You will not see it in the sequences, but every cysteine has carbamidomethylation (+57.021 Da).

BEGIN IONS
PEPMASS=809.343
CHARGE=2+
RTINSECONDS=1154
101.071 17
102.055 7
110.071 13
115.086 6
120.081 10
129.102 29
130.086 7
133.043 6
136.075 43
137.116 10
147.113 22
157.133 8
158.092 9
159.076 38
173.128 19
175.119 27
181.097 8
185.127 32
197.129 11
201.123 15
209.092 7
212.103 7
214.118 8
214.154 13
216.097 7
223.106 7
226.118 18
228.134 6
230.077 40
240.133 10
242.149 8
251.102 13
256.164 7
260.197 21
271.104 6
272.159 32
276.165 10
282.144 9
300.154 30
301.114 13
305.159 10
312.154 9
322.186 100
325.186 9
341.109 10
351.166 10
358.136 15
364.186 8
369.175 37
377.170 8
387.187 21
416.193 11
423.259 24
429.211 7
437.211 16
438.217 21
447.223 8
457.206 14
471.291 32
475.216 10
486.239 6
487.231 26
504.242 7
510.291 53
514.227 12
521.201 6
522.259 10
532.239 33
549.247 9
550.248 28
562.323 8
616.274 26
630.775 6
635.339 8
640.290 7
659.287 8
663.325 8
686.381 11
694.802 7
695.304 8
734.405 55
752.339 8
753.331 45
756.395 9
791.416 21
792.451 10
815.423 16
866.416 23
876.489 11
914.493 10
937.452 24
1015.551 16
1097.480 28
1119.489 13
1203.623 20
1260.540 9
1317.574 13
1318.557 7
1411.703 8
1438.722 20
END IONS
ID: DNAGYCALHEACAR(+10) (prob. 99%)
Modifications: a heavy SILAC label on R14
Molecular formula: C58[13C]6H98N18[15N]4O23S2
Intensity explained: 33%
Bond coverage: 12 of 13
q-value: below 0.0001
Residues the ladder does not order: D1-N2
Assigned peaks: 185.127 = y1+; 256.164 = y2+; 416.193 = y3+; 487.231 = y4+; 616.274 = y5+; 753.331 = y6+; 866.416 = y7+; 937.452 = y8+; 1097.480 = y9+; 549.247 = y9++; 1260.540 = y10+; 630.775 = y10++; 1317.574 = y11+; 659.287 = y11++; 694.802 = y12++; 230.077 = b2+; 301.114 = b3+; 358.136 = b4+; 521.201 = b5+; 341.109 = b4-NH3+; 322.186 = internal-ALH; 102.055 = imm. E; 110.071 = imm. H; 133.043 = imm. C(cam); 136.075 = imm. Y; 695.304 = y12++ isotope

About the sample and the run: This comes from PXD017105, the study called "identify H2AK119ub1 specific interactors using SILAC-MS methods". The sample was sourced from Homo sapiens. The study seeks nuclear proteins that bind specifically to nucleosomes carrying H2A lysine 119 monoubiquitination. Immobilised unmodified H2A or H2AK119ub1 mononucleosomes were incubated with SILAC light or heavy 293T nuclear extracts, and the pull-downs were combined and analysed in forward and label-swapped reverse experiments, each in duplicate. Sample details: strain: HEK293T; material: nuclear extract pull-down; extract: mononucleosome pull-down, in-gel digest; bait: H2AK119ub1 mononucleosome and unmodified H2A mononucleosome mixed. Digested with trypsin. Setup: Q Exactive, HCD.